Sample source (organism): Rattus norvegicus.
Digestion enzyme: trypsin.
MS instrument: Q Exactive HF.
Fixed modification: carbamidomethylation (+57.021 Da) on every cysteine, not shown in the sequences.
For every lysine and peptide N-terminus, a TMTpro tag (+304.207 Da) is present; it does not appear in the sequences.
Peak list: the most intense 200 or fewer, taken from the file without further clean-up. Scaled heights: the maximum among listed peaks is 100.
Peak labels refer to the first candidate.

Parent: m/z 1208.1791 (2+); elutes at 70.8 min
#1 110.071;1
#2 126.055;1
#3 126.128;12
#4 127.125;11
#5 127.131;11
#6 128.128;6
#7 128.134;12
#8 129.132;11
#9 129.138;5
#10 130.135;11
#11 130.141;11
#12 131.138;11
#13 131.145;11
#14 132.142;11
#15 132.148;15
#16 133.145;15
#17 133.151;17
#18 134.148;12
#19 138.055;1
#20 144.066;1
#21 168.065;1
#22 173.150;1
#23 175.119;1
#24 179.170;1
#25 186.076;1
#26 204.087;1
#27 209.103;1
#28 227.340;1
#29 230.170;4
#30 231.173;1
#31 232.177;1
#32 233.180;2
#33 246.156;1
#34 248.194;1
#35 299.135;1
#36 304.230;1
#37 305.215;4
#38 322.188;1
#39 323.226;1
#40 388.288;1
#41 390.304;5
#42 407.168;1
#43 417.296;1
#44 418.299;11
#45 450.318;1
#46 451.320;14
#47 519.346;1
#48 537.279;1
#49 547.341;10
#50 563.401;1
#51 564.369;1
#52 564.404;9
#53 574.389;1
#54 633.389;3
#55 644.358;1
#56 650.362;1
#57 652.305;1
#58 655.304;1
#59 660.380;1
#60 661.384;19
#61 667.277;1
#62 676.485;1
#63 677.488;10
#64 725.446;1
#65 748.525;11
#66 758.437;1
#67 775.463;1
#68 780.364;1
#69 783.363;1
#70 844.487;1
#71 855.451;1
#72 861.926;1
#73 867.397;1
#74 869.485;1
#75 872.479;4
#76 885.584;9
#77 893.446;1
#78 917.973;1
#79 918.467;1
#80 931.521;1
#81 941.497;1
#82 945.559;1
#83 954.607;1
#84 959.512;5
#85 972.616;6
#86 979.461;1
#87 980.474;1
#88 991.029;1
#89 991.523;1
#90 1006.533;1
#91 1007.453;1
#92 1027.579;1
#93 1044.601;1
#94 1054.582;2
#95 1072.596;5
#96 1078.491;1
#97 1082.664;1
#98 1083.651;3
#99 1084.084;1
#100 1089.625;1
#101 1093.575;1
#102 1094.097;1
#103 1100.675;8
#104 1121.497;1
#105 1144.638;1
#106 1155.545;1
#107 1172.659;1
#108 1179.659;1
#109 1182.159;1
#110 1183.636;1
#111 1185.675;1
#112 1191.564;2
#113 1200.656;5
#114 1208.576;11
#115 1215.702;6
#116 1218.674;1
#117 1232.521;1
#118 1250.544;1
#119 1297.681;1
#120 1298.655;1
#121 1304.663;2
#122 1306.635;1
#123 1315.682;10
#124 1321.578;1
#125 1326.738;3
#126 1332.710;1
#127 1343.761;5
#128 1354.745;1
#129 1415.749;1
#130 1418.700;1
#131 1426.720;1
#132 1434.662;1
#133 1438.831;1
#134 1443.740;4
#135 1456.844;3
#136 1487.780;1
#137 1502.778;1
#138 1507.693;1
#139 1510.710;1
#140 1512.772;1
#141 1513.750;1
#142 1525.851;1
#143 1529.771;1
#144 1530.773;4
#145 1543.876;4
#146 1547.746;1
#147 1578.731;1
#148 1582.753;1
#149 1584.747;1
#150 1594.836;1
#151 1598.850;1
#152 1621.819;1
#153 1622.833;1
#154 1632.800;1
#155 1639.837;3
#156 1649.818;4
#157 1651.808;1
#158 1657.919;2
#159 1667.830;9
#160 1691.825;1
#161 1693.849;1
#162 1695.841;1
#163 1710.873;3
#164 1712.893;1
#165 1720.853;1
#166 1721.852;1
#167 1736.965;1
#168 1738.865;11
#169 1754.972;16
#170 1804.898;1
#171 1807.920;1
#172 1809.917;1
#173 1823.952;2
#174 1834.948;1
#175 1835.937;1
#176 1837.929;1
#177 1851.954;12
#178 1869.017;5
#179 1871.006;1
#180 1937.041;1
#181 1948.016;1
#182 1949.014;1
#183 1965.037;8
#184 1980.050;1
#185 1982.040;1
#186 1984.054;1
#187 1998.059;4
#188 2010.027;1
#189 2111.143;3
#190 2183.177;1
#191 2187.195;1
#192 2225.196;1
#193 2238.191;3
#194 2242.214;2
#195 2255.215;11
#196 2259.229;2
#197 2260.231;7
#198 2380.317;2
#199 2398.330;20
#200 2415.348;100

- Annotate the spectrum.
  y1 +K = 451.320; y2 +L = 564.404; y3 +L = 677.488; y4 +A = 748.525; y5 +H = 885.584; y6 +S = 972.616; y7 +Q = 1100.675; y8 +D = 1215.702; y9 +Q = 1343.761; y10 +L = 1456.844; y11 +S = 1543.876; y12 +N = 1657.919; y13 +P = 1754.972; y14 +N = 1869.017; y15 +E = 1998.059; b1 +I = 418.299; b2 +E = 547.341; b3 +N = 661.384; b4 +P = 758.437; b5 +N = 872.479; b6 +S = 959.512; b7 +L = 1072.596; b8 +Q = 1200.656; b9 +D = 1315.682; b10 +Q = 1443.740; b11 +S = 1530.773; b12 +H = 1667.830; b13 +A = 1738.865; b14 +L = 1851.954; b15 +L = 1965.037; y6-H2O = 954.607; y7-H2O = 1082.664; y7-NH3 = 1083.651; y9-NH3 = 1326.738; y10-H2O = 1438.831; y13-H2O = 1736.965; y13-NH3²⁺ = 869.485; y15-H2O = 1980.050; y15-NH3²⁺ = 991.029; b3-NH3 = 644.358; b5-NH3 = 855.451; b6-H2O = 941.497; b7-H2O = 1054.582; b8-NH3 = 1183.636; b9-H2O = 1297.681; b9-NH3 = 1298.655; b10-NH3 = 1426.720; b11-H2O = 1512.772; b11-NH3 = 1513.750; b12-H2O = 1649.818; b13-H2O = 1720.853; b13-NH3 = 1721.852; b14-NH3²⁺ = 917.973; b15-NH3 = 1948.016; a1 = 390.304; a2 = 519.346; a3 = 633.389; a5 = 844.487; a6 = 931.521; a7 = 1044.601; a8 = 1172.659; a10 = 1415.749; a11 = 1502.778; a12 = 1639.837; a13 = 1710.873; a14 = 1823.952; a15 = 1937.041; prec = 2415.348; int(HA) = 209.103; int(PNS) = 299.135; int(HAL) = 322.188; int(PNSLQD) = 655.304; imm(H) = 110.071; whole tag = 305.215; reporter = 126.128; reporter = 127.125; reporter = 127.131; reporter = 128.128; reporter = 128.134; reporter = 129.132; reporter = 129.138; reporter = 130.135; reporter = 130.141; reporter = 131.138; reporter = 131.145; reporter = 132.142; reporter = 132.148; reporter = 133.145; reporter = 133.151; reporter = 134.148; b14-NH3²⁺ M+1 = 918.467; y15-NH3²⁺ M+1 = 991.523; b15-NH3 M+1 = 1949.014

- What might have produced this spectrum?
  IENPNSLQDQSHALLK
Confidence: 99%
Could also be: none in contention

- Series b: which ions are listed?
  b1, b2, b3, b4, b5, b6, b7, b8, b9, b10, b11, b12, b13, b14 and b15.

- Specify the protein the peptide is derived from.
  Ankyrin 2 (Ank2, F1M5N3), residues 3558 to 3573; number of other genes with the same peptide: 1.

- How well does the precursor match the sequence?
  That is an error of +0.9 ppm, since the calculated m/z is 1208.1780.

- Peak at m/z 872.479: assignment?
  The peak at m/z 872.479 belongs to b5, i.e. the first 5 residues (IENPN), charge 1+.